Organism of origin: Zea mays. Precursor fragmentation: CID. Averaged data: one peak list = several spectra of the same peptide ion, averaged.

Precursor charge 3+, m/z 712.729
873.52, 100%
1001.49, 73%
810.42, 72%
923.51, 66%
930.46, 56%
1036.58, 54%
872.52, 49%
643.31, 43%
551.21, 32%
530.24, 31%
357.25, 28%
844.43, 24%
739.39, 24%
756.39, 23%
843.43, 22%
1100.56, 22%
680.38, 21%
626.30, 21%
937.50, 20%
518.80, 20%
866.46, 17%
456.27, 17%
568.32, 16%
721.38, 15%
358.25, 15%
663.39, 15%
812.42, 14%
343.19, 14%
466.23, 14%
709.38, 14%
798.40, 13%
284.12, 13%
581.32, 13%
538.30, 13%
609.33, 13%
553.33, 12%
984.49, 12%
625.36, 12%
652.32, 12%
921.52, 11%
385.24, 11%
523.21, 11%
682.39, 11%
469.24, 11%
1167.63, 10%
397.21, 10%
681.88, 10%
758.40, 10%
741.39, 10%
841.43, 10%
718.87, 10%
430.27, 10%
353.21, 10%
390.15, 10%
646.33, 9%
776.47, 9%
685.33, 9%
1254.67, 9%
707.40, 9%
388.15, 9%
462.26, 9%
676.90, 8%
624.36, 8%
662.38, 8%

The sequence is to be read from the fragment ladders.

The precursor ion at m/z 712.729 carries charge 3+, so its neutral mass is 2135.165 Da.

y ions read from the C-terminal end; the starting point is water plus a proton (19.018):
y? 530.24: +511.22 = an open gap
y? 643.31: +113.07 = L/I
y? 756.39: +113.08 = L/I
y? 843.43: +87.04 = S
y? 930.46: +87.03 = S
y? 1001.49: +71.03 = A
y? 1100.56: +99.07 = V
How far from the last y ion to MH+? 1035.61 = an open gap

b-ion series, N-terminus onward, starting at 1.007 (a proton):
b? 385.24: +384.23 = an open gap
b? 456.27: +71.03 = A
b? 553.33: +97.06 = P
b? 624.36: +71.03 = A
b? 739.39: +115.03 = D
b? 810.42: +71.03 = A
b? 923.51: +113.09 = L/I
b? 1036.58: +113.07 = L/I

These steps get as far as [gap 384.23]APADALLVASSLL[gap 511.22], leaving the gaps open. I and L are not distinguished.

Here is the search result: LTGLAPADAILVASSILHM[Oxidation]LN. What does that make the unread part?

LTGL weighs 384.237, for the gap of 384.23.
HM[Oxidation]LN weighs 511.221, for the gap of 511.22.
Whole peptide: calculated 2135.166 Da, measured 2135.165.

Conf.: secure, 99%
Assigned peaks: internal PAD (284.12); internal TGLA (343.19); internal LAPA (353.21); a4+ (357.25); a4+ isotope (358.25); b4+ (385.24); b5+ (456.27); y4-CH4SO+ (466.23); y4+ (530.24); b6+ (553.33); internal PADAIL (581.32); b7+ (624.36); y5-NH3+ (626.30); y5+ (643.31); b8-H2O+ (721.38); b8+ (739.39); y6+ (756.39); b9+ (810.42); y7+ (843.43); y8-CH4SO+ (866.46); b10+ (923.51); y8+ (930.46); y9-CH4SO+ (937.50); y9+ (1001.49); b11+ (1036.58); y10+ (1100.56)